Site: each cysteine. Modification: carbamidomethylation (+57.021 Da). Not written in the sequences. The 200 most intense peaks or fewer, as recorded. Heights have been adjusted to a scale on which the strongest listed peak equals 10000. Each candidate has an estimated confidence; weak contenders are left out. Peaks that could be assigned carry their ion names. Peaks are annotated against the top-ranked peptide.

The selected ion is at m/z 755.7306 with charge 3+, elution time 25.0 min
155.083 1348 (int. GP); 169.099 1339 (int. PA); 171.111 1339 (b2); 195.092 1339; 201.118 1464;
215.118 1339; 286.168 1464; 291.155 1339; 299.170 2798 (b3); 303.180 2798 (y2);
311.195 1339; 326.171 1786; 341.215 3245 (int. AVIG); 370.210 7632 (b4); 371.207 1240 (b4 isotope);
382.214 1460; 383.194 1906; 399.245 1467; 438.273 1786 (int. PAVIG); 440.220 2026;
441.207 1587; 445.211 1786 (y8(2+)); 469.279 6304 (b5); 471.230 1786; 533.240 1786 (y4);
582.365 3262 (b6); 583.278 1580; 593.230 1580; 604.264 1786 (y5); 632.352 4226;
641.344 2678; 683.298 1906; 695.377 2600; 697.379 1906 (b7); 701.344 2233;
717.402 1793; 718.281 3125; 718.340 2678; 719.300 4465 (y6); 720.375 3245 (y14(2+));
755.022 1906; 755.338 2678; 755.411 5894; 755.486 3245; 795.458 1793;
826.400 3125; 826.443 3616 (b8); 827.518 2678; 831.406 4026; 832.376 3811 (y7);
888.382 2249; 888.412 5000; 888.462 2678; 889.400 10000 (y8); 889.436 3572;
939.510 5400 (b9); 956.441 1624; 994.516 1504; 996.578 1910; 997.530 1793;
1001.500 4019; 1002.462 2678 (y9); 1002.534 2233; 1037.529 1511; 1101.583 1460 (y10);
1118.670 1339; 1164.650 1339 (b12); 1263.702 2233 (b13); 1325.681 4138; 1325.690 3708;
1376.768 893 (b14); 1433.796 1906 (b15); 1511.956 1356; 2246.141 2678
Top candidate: AVQAVLDEIGPAVIGLN(deam)ADDQR (medium, 65%); else AVQAVLDEIGPAVIGLNADDQR via the M+1 peak (very low, 30%)
The 1 Da shift has two readings: isotope or deamidation.

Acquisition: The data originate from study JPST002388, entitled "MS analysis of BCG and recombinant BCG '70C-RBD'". Experimental condition: organism: Mycobacterium bovis BCG; medium: Sauton medium; extract: SDS-PAGE gel band, in-gel trypsin digest. Digestion protease: trypsin. For these measurements the instrument was TripleTOF 5600.